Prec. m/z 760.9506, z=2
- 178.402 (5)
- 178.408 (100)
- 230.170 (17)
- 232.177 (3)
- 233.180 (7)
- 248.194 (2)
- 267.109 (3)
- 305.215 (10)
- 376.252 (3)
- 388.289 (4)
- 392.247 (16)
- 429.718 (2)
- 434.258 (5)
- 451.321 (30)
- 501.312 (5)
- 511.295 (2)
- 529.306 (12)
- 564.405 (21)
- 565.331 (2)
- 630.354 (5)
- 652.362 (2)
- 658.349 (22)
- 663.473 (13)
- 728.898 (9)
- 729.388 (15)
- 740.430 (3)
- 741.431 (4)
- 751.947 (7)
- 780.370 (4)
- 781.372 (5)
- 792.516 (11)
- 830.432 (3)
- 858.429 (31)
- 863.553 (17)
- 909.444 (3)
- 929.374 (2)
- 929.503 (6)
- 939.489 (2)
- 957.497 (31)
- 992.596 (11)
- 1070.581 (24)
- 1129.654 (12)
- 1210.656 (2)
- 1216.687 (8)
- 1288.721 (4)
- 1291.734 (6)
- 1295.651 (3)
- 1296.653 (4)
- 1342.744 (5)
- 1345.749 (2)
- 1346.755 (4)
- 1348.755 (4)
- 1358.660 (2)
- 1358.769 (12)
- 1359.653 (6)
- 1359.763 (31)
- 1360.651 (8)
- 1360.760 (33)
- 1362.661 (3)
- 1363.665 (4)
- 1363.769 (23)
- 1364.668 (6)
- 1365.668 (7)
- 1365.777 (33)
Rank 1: (+304.21)-SHEAEVLK(+304.21) [secure, 99%]
Modified residues: a TMTpro tag on the N-terminus and a TMTpro tag on K8
Elemental formula: C55[13C]14H115N13[15N]4O20
Intensity explained: 45%
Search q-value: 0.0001
From protein: Stathmin (STMN1, P16949)
Residues: 63-70
Fragment matches:
- 178.402 (5) ?
- 178.408 (100) ?
- 230.170 (17) ?
- 232.177 (3) ?
- 233.180 (7) ?
- 248.194 (2) ?
- 267.109 (3) int HE
- 305.215 (10) tag ion
- 376.252 (3) ?
- 388.289 (4) ?
- 392.247 (16) b1
- 429.718 (2) b5²⁺
- 434.258 (5) ?
- 451.321 (30) y1
- 501.312 (5) a2
- 511.295 (2) b2-H2O
- 529.306 (12) b2
- 564.405 (21) y2
- 565.331 (2) y7²⁺
- 630.354 (5) a3
- 652.362 (2) ?
- 658.349 (22) b3
- 663.473 (13) y3
- 728.898 (9) ?
- 729.388 (15) b4
- 740.430 (3) ?
- 741.431 (4) ?
- 751.947 (7) parent-H2O²⁺
- 780.370 (4) ?
- 781.372 (5) ?
- 792.516 (11) y4
- 830.432 (3) a5
- 858.429 (31) b5
- 863.553 (17) y5
- 909.444 (3) ?
- 929.374 (2) ?
- 929.503 (6) a6
- 939.489 (2) b6-H2O
- 957.497 (31) b6
- 992.596 (11) y6
- 1070.581 (24) b7
- 1129.654 (12) y7
- 1210.656 (2) ?
- 1216.687 (8) ?
- 1288.721 (4) ?
- 1291.734 (6) ?
- 1295.651 (3) ?
- 1296.653 (4) ?
- 1342.744 (5) ?
- 1345.749 (2) ?
- 1346.755 (4) ?
- 1348.755 (4) ?
- 1358.660 (2) ?
- 1358.769 (12) ?
- 1359.653 (6) ?
- 1359.763 (31) ?
- 1360.651 (8) ?
- 1360.760 (33) ?
- 1362.661 (3) ?
- 1363.665 (4) ?
- 1363.769 (23) ?
- 1364.668 (6) ?
- 1365.668 (7) ?
- 1365.777 (33) ?

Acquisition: The sample analysed here came from Homo sapiens. The peptides result from digestion with trypsin. MS/MS on Orbitrap Fusion Lumos, fragmentation by HCD.